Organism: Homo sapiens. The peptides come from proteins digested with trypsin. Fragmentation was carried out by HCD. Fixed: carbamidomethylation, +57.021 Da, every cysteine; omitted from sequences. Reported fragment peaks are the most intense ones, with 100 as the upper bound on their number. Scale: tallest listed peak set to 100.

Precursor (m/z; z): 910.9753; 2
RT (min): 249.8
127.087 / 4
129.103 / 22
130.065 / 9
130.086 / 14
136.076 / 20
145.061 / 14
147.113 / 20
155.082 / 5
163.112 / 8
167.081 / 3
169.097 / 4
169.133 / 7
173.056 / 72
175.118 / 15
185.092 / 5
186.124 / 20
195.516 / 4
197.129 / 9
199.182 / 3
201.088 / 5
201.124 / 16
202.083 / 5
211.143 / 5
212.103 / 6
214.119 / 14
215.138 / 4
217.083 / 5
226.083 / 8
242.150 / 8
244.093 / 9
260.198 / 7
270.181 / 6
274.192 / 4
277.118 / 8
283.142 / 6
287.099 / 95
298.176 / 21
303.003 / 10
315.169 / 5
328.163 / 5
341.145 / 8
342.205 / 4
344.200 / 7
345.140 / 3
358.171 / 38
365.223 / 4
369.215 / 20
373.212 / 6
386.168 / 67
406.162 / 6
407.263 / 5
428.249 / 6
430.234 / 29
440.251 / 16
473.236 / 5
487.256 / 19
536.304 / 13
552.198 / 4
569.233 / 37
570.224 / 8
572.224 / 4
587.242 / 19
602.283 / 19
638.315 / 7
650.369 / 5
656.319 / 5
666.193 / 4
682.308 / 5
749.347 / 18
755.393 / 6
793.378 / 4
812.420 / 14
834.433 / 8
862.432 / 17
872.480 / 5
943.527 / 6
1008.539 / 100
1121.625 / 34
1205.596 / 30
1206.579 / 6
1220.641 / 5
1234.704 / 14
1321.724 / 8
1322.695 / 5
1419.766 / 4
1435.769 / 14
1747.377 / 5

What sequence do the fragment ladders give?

The neutral mass is 1819.936 Da for the 2+ precursor at m/z 910.9753.

In the y series, reading runs from the C-terminus and begins at water plus a proton (19.018):
y1 147.113: +128.095 = K
y2 260.198: +113.085 = L/I
y3 407.263: +147.065 = F
y4 536.304: +129.041 = E
y6 812.420: +276.116 = a mass that would fit E + F
y8 1008.539: +196.119 = a mass that would fit P + V
y9 1121.625: +113.086 = L/I
y10 1234.704: +113.079 = L/I
y11 1321.724: +87.020 = S
y12 1435.769: +114.045 = N
Intact peptide (MH+) less the final y ion: 385.17 = a gap that this step does not resolve

b ladder, read from the N-terminal end, beginning with a proton (1.007):
b? 173.056: +172.049 = a mass that would fit D + G
b? 287.099: +114.043 = N
b? 386.168: +99.069 = V
b? 587.242: +201.074 = a mass that would fit N + S

So far the sequence reads [172.049]NVNSLL[196.119][276.116]EFLK, with masses in place of the unread parts. Each L may be isoleucine.

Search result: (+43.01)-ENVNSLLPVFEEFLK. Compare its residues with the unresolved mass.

- (+43.01)-E: calculated 172.048, observed 172.049
- PV: calculated 196.121, observed 196.119
- FE: calculated 276.111, observed 276.116
Calculated mass 1819.936 Da; observed 1819.936 Da.

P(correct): 99%
Assigned peaks:
129.103  y(1)-H2O
130.086  y(1)-NH3
145.061  a(1)
147.113  y(1)
169.133  int(PV-CO)
173.056  b(1)
186.124  int(NV-CO)
197.129  int(PV)
201.124  int(SL)
202.083  int(NS)
211.143  int(LP)
214.119  int(NV)
260.198  y(2)
277.118  int(FE)
287.099  b(2)
328.163  int(NVN)
358.171  a(3)
386.168  b(3)
406.162  int(FEE)
407.263  y(3)
428.249  int(NSLL)
473.236  int(PVFE)
536.304  y(4)
569.233  b(5)-H2O
570.224  b(5)-NH3
587.242  b(5)
602.283  int(PVFEE)
682.308  b(6)-H2O
749.347  int(PVFEEF)
812.420  y(6)
1008.539  y(8)
1121.625  y(9)
1234.704  y(10)
1321.724  y(11)
1435.769  y(12)